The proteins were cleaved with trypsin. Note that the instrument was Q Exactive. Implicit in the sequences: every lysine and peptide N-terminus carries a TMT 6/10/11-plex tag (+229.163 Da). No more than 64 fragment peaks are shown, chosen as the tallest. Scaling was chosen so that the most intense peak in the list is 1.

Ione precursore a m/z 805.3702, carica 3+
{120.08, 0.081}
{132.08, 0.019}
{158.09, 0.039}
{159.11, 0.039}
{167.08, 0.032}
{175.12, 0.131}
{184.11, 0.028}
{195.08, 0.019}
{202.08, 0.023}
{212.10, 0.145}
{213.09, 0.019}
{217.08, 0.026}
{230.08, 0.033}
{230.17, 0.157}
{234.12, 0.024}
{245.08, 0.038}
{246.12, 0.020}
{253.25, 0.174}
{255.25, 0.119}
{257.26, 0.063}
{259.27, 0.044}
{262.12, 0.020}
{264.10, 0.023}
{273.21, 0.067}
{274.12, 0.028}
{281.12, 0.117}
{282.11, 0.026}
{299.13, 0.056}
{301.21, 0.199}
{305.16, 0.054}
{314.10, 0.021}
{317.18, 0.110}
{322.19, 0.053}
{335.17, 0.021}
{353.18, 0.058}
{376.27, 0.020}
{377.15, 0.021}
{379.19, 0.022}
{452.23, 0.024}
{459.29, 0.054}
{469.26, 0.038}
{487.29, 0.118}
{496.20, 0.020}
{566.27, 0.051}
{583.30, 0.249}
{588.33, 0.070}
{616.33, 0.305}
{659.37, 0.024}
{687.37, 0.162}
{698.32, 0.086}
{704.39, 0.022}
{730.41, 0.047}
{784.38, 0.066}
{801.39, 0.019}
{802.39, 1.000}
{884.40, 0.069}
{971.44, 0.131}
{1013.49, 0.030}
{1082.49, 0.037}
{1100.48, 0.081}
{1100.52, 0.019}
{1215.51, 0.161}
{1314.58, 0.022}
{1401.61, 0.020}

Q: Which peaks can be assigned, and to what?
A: 120.08 is imm F, 158.09 is y1-NH3, 175.12 is y1, 184.11 is int(PN-CO), 202.08 is int(NS), 212.10 is int(PN), 213.09 is int(DP), 217.08 is int(ES), 230.08 is int(DN), 230.17 is intact tag, 234.12 is int(NF-CO), 245.08 is int(DE), 246.12 is int(SW-CO), 262.12 is int(NF), 273.21 is a1, 274.12 is int(SW), 281.12 is int(PNS-H2O), 299.13 is int(PNS), 301.21 is b1, 305.16 is y2-NH3, 322.19 is y2, 377.15 is int(DNF), 452.23 is y3-NH3, 459.29 is a2, 469.26 is y3, 487.29 is b2, 566.27 is y4-NH3, 583.30 is y4, 588.33 is a3, 616.33 is b3, 659.37 is a4, 687.37 is b4, 698.32 is y5, 784.38 is b5-H2O, 802.39 is b5, 884.40 is y6, 971.44 is y7, 1013.49 is b7, 1100.48 is y8, 1100.52 is b8, 1215.51 is y9, 1314.58 is y10, 1401.61 is y11

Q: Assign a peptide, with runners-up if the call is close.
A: AWEADPNSVDESWDNFFR [99%]